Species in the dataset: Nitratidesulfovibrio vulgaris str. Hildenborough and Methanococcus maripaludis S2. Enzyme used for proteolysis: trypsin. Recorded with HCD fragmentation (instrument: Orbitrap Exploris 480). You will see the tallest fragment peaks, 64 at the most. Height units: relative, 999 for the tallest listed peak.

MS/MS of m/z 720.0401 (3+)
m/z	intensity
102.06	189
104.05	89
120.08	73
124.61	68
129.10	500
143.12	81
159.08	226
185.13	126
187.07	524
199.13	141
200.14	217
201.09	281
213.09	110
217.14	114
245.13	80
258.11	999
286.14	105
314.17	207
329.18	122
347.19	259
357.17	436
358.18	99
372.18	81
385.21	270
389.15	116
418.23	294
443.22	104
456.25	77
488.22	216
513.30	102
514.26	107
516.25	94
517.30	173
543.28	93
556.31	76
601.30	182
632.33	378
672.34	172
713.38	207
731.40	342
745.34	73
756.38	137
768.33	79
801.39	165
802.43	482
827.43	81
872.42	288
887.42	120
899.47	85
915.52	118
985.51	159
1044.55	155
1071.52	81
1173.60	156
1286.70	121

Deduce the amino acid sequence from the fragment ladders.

The neutral mass of the precursor (m/z 720.0401, 3+) is 2157.098 Da.

y series, reading in from the C-terminus, initial value water plus a proton (19.018):
y ion 347.19: +328.17 = a gap, not read here
y ion 418.23: +71.04 = A
y ion 517.30: +99.07 = V
y ion 632.33: +115.03 = D
y ion 731.40: +99.07 = V
y ion 802.43: +71.03 = A
y ion 915.52: +113.09 = L/I
y ion 1044.55: +129.03 = E
y ion 1173.60: +129.05 = E
y ion 1286.70: +113.10 = L/I
Final y -> MH+: 871.41 = a gap, not read here

In the b series, reading runs from the N-terminus and begins at a proton (1.007):
b ion 187.07: +186.06 = a gap (could be W, or A + D, or E + G, in either order)
b ion 258.11: +71.04 = A
b ion 357.17: +99.06 = V
b ion 488.22: +131.05 = M
b ion 601.30: +113.08 = L/I
b ion 672.34: +71.04 = A
b ion 801.39: +129.05 = E
b ion 872.42: +71.03 = A
b ion 985.51: +113.09 = L/I

These steps get as far as <gap 186.06>AVMLAEALEELAVDVA<gap 328.17>, leaving the gaps open. Read L as L or I.

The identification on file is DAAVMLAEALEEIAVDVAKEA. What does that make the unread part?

186.06 = DA (calculated 186.064)
328.17 = KEA (calculated 328.175)
The peptide's calculated mass is 2157.088 Da.

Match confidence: 0.99
What each peak is: 347.19 -> y3 +KEA; 418.23 -> y4 +A; 517.30 -> y5 +V; 632.33 -> y6 +D; 731.40 -> y7 +V; 802.43 -> y8 +A; 915.52 -> y9 +I; 1044.55 -> y10 +E; 1173.60 -> y11 +E; 1286.70 -> y12 +L; 187.07 -> b2 +DA; 258.11 -> b3 +A; 357.17 -> b4 +V; 488.22 -> b5 +M; 601.30 -> b6 +L; 672.34 -> b7 +A; 801.39 -> b8 +E; 872.42 -> b9 +A; 985.51 -> b10 +L; 201.09 -> y2-H2O; 329.18 -> y3-H2O; 713.38 -> y7-H2O; 827.43 -> y16-NH3^2; 159.08 -> a2; 185.13 -> int. LA; 200.14 -> int. AK; 217.14 -> int. ML-CO; 245.13 -> int. ML; 286.14 -> int. AVD; 314.17 -> int. LAE; 372.18 -> int. LEE; 385.21 -> int. LAEA; 443.22 -> int. EALE; 102.06 -> immonium E; 104.05 -> immonium M